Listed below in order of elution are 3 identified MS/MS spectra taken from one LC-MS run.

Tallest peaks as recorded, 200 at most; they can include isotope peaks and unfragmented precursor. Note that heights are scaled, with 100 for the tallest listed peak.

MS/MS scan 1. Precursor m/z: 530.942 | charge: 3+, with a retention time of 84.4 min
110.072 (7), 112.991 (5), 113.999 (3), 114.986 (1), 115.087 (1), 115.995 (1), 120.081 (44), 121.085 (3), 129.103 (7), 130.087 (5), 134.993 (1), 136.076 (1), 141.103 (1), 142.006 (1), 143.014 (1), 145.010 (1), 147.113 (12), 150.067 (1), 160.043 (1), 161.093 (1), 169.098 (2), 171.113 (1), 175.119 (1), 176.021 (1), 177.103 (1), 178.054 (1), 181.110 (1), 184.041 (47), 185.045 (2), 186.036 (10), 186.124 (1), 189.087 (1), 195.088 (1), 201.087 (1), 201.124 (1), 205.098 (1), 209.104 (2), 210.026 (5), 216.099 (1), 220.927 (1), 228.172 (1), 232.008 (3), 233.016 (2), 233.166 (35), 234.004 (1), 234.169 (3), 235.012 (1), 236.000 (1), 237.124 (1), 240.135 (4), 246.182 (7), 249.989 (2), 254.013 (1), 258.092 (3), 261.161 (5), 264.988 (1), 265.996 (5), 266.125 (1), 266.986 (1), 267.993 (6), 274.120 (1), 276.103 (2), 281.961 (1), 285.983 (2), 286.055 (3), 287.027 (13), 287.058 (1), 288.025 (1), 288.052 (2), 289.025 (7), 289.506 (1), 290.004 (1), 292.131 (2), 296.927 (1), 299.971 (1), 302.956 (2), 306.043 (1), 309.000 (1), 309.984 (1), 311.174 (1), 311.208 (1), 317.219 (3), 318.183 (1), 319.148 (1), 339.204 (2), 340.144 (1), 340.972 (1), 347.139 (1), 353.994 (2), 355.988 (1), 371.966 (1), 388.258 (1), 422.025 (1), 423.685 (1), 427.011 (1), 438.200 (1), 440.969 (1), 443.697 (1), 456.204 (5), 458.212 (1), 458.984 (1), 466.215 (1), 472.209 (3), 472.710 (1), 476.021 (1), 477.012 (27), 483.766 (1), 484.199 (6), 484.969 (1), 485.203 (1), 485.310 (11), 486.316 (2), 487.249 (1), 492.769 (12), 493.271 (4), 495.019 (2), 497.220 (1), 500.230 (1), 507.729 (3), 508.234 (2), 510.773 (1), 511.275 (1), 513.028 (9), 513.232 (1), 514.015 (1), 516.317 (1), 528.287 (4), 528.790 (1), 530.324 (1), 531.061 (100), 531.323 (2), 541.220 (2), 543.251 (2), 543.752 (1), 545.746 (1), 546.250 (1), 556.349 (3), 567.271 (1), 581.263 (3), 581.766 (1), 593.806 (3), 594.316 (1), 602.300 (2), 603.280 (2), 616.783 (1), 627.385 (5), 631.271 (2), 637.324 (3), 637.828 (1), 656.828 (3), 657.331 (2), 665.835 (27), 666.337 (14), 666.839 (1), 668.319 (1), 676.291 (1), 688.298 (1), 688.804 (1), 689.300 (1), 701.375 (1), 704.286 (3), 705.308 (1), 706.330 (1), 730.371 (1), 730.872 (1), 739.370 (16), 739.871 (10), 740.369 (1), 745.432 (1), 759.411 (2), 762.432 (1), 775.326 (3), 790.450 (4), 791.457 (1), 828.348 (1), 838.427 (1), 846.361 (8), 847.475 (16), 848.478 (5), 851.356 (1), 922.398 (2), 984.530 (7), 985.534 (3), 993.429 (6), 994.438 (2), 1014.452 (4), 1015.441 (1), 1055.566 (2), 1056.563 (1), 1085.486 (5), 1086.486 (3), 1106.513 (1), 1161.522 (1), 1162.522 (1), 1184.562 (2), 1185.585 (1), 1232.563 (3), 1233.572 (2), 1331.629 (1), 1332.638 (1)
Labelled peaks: imm. H = 110.072; imm. F = 120.081; imm. F isotope = 121.085; y1-H2O = 129.103; y1-NH3 = 130.087; imm. Y = 136.076; int. AP-CO = 141.103; y1 = 147.113; int. AP = 169.098; int. AV = 171.113; int. FG-CO = 177.103; int. AH-CO = 181.110; int. HG = 195.088; int. FG = 205.098; int. AH = 209.104; y2-H2O = 228.172; a2 = 233.166; a2 isotope = 234.169; int. AAP = 240.135; y2 = 246.182; int. GSM-H2O = 258.092; b2 = 261.161; int. AHG = 266.125; int. FGS-H2O = 274.120; int. GSM = 276.103; int. FGS = 292.131; int. AAPA = 311.174; y3 = 317.219; b3 = 318.183; int. PAAV = 339.204; int. MAH = 340.144; int. GSMA = 347.139; y4 = 388.258; y5 = 485.310; y5 isotope = 486.316; y10^2+ = 492.769; y10^2+ isotope = 493.271; y11^2+ = 528.287; y11^2+ isotope = 528.790; y6 = 556.349; y12^2+ = 593.806; y7 = 627.385; y13^2+ = 637.324; y13^2+ isotope = 637.828; y14-H2O^2+ = 656.828; y14-H2O^2+ isotope = 657.331; y14^2+ = 665.835; y14^2+ isotope = 666.337; y14^2+ 2nd isotope = 666.839; y15-H2O^2+ = 730.371; y15^2+ = 739.370; y15^2+ isotope = 739.871; y15^2+ 2nd isotope = 740.369; y8 = 790.450; y8 isotope = 791.457; y9 = 847.475; y9 isotope = 848.478; y10 = 984.530; y10 isotope = 985.534; y11 = 1055.566; y11 isotope = 1056.563; b11 = 1106.513
Leading candidate: LFGSMAHGYAAPAAVK - almost certain

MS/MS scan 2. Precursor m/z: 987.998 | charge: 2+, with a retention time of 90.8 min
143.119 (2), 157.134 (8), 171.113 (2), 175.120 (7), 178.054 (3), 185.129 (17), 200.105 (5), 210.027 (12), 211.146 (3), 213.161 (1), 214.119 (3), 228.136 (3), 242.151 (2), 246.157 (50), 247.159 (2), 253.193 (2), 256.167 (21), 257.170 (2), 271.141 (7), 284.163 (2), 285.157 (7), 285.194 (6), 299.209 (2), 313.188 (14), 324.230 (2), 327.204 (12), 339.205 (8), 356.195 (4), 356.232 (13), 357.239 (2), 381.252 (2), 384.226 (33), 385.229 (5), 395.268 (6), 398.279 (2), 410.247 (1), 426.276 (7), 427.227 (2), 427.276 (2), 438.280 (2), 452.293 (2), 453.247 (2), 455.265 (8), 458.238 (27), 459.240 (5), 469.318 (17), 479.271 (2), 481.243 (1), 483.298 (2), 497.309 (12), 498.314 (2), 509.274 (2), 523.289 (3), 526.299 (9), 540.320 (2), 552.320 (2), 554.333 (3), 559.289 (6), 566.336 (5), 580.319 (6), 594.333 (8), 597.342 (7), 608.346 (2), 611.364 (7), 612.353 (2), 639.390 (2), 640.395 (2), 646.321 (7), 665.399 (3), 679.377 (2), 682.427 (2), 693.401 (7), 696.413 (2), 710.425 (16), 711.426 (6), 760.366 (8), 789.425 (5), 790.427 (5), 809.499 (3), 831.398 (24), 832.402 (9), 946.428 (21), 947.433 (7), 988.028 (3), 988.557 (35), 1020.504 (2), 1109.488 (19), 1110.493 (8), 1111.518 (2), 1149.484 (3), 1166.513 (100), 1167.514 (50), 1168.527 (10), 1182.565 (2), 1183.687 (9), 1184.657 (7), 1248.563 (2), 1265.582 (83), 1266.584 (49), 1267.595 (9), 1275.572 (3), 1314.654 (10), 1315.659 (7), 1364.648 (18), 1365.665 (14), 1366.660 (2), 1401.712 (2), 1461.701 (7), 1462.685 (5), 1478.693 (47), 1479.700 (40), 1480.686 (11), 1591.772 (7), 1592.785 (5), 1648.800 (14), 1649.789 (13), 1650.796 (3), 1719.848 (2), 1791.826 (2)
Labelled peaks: int. GI-CO = 143.119; a2 = 157.134; int. GI = 171.113; y1 = 175.120; b2 = 185.129; int. AAG = 200.105; int. NV = 214.119; int. IN = 228.136; int. AGI = 242.151; y2 = 246.157; y2 isotope = 247.159; b3 = 256.167; b3 isotope = 257.170; int. GIN = 285.157; a4 = 299.209; int. NVV = 313.188; b4 = 327.204; int. AGIN = 356.195; a5 = 356.232; a5 isotope = 357.239; b5 = 384.226; b5 isotope = 385.229; int. INVV = 426.276; int. INVV isotope = 427.276; y4 = 458.238; y4 isotope = 459.240; a6 = 469.318; b6 = 497.309; b6 isotope = 498.314; y5 = 559.289; b7-NH3 = 594.333; y6 = 646.321; a8 = 682.427; b8-NH3 = 693.401; b8 = 710.425; b8 isotope = 711.426; y7 = 760.366; b9 = 809.499; y8 = 831.398; y8 isotope = 832.402; y9 = 946.428; y9 isotope = 947.433; y10 = 1109.488; y10 isotope = 1110.493; y11-NH3 = 1149.484; y11 = 1166.513; y11 isotope = 1167.514; y11 2nd isotope = 1168.527; y12-NH3 = 1248.563; y12 = 1265.582; y12 isotope = 1266.584; y12 2nd isotope = 1267.595; y13 = 1364.648; y14 = 1478.693; y14 isotope = 1479.700; y15 = 1591.772; y15 isotope = 1592.785; y16 = 1648.800; y16 isotope = 1649.789; y16 2nd isotope = 1650.796; y17 = 1719.848
Leading candidate: ALAAGINVVGYDANSTPDAR - almost certain

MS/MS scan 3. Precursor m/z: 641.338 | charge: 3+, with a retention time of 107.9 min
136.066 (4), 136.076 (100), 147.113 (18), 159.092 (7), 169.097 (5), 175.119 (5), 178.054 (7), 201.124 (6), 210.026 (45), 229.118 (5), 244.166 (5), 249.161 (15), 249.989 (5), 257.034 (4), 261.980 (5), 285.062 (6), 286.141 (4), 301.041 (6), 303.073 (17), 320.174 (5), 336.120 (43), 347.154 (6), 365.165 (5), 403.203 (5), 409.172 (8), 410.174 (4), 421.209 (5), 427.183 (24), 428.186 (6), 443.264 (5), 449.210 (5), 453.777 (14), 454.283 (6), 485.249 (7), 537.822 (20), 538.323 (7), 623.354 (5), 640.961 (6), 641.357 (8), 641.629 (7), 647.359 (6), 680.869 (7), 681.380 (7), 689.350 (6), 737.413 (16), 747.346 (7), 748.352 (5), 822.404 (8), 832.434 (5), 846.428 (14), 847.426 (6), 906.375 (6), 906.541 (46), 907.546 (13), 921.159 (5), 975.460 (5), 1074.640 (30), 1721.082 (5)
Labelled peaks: imm. Y = 136.076; y1 = 147.113; int. PA = 169.097; int. LD-CO = 201.124; int. LD = 229.118; int. LDG = 286.141; b3 = 336.120; a4 = 421.209; b4 = 449.210; y8^2+ = 453.777; y8^2+ isotope = 454.283; y10^2+ = 537.822; y10^2+ isotope = 538.323; y12^2+ = 623.354; int. PHDILA = 647.359; y13^2+ = 680.869; y14^2+ = 737.413; y8 = 906.541; y8 isotope = 907.546; y10 = 1074.640
Leading candidate: GDYILDGNPAPHDILAIK - highly likely

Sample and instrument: Proteins were subjected to digestion with trypsin. For these measurements the instrument was Q Exactive.